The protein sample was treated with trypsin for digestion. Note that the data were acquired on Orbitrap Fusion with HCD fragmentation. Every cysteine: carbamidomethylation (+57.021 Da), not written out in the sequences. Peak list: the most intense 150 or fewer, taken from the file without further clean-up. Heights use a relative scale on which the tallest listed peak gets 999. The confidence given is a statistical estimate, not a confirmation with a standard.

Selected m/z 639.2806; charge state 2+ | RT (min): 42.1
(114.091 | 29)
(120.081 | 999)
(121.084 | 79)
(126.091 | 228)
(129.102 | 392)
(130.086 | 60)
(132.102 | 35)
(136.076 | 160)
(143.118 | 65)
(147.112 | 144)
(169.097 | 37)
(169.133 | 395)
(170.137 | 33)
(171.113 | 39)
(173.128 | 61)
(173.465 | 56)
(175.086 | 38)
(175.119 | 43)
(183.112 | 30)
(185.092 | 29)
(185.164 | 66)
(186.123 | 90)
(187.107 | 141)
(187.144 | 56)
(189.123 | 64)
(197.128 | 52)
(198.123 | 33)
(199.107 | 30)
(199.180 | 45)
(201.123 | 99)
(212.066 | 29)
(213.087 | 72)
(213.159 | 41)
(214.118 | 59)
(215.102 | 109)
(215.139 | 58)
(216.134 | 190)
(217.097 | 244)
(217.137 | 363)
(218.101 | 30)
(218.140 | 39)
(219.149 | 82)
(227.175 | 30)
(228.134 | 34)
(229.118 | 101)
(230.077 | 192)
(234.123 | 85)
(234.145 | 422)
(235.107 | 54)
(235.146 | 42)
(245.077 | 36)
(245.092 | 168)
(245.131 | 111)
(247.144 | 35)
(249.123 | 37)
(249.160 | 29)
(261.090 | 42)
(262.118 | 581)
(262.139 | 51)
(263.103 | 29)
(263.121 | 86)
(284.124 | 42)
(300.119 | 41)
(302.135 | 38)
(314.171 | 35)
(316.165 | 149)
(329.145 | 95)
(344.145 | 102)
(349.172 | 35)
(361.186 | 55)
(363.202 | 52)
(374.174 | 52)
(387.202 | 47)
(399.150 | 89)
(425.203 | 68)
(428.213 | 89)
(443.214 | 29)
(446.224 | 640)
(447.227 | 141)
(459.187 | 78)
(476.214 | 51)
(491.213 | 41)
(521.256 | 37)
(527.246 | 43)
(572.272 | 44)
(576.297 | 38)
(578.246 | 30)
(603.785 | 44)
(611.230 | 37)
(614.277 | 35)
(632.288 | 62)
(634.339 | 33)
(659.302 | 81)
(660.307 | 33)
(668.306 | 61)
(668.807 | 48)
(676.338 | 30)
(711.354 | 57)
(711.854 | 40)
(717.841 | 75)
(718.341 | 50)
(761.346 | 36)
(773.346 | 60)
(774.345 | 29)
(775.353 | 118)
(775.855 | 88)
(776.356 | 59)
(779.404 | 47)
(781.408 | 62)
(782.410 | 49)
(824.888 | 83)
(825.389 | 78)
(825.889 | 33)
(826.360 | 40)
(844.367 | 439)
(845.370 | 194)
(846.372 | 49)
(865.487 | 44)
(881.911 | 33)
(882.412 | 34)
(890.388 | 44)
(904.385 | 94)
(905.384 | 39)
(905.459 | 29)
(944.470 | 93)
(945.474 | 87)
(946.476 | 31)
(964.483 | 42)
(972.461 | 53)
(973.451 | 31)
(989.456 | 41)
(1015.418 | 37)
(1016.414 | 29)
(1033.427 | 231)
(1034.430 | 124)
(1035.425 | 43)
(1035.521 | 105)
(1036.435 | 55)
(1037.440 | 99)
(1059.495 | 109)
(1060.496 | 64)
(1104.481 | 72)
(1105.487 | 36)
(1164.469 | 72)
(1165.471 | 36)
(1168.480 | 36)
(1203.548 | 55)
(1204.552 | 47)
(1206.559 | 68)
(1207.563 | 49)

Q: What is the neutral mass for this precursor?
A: 1276.547 Da, calculated as (m/z − 1.00728) × 2.

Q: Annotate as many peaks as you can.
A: 120.081 -> immonium F, 129.102 -> y1-H2O, 217.137 -> a2, 1033.427 -> y8, 136.076 -> immonium Y, 147.112 -> y1, 1034.430 -> y8 isotope, 245.131 -> b2, 904.385 -> y7, 659.302 -> y5, 121.084 -> immonium F isotope, 1164.469 -> y9, 425.203 -> y3, 130.086 -> y1-NH3, 773.346 -> y6, 1036.435 -> y8 3rd isotope, 374.174 -> b3, 262.139 -> y2, 572.272 -> y4, 1035.425 -> y8 2nd isotope, 218.140 -> a2 isotope, 905.384 -> y7 isotope, 1015.418 -> y8-H2O, 1165.471 -> y9 isotope, 660.307 -> y5 isotope, 774.345 -> y6 isotope, 1016.414 -> y8-H2O isotope

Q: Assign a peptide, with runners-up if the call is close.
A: {"LMEMNSFYDK": "99%"}

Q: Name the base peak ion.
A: The signal at m/z 120.081 corresponds to immonium F, namely the immonium ion of phenylalanine.

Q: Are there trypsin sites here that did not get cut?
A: Count: 0.

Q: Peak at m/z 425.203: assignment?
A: mz=425.203; ion=y3; description=the last 3 residues (YDK), charge 1+

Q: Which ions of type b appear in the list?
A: b2 and b3.